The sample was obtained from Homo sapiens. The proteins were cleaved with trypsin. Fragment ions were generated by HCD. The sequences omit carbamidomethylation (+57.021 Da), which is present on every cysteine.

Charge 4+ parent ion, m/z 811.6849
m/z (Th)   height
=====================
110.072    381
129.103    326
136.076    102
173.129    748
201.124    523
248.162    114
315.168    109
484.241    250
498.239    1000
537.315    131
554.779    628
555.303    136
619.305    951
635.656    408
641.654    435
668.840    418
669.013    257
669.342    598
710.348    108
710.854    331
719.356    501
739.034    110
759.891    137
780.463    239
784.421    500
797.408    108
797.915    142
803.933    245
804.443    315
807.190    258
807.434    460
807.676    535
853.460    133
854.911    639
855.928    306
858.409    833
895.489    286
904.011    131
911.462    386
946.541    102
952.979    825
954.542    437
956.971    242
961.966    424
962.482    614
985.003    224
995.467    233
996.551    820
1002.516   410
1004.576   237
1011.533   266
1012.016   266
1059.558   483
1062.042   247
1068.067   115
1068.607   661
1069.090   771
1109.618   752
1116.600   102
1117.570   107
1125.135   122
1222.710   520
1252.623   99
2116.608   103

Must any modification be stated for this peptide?
Negative.

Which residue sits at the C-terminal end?
K, that is, lysine.

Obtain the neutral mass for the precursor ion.
With 1.00728 as the proton mass, (m/z − 1.00728) × 4 = 3242.710 Da.

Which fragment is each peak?
  248.16 y2 +TK
  780.46 y6
  895.49 y7 +D
  996.55 y8 +T
  1109.62 y9 +I
  555.30 y9^2+
  1222.71 y10 +I
  904.01 y16^2+
  954.54 y17^2+ +T
  1068.61 y19^2+ +EV
  1125.14 y20^2+ +L
  858.41 b8
  995.47 b9 +H
  498.24 b9^2+
  554.78 b10^2+ +L
  619.31 b11^2+ +E
  668.84 b12^2+ +V
  719.36 b13^2+ +T
  797.41 b15^2+ +VG
  854.91 b16^2+ +D
  911.46 b17^2+ +L
  961.97 b18^2+ +T
  641.65 b18^3+
  1011.53 b19^2+ +V
  1068.07 b20^2+ +I
  129.10 y1-H2O
  1116.60 y20-NH3^2+
  710.35 b13-H2O^2+
  710.85 b13-NH3^2+
  759.89 b14-H2O^2+
  952.98 b18-H2O^2+
  1002.52 b19-H2O^2+
  1059.56 b20-NH3^2+
  807.19 p-H2O^4+
  807.43 p-NH3^4+
  173.13 VT-CO internal
  201.12 VT internal
  110.07 immonium H
  669.34 b12^2+ isotope
  797.92 b15^2+ isotope

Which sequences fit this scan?
- NVDRSSAQHLEVTVGDLTVIITDFKEKTK, 99%

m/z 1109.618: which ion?
That peak, m/z 1109.618, is y9: the last 9 residues (ITDFKEKTK), charge 1+.

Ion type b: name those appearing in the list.
b8, b9, b10, b11, b12, b13, b15, b16, b17, b18, b19 and b20.